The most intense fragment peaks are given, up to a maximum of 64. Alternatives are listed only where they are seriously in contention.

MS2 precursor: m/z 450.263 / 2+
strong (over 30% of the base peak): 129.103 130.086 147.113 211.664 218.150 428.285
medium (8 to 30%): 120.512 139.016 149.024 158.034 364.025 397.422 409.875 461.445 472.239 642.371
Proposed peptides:
1. KEDVPLAK (confidence 99%)
Bond coverage: 3 of 7; From protein: Motility protein B (motB, P28612); Location: 154-161; Protein's organism: Bacillus subtilis; Measured neutral mass: 898.511 Da
Peaks accounted for: y1 = 147.113, y2 = 218.150, y4 = 428.285, b4 = 472.239, y1-H2O = 129.103, y1-NH3 = 130.086

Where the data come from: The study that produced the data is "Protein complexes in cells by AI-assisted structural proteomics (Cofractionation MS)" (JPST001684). Organism(s): Bacillus subtilis subsp. subtilis str. 168. Conditions of this sample: strain: 168. The sample was digested using trypsin. Instrument: Q Exactive.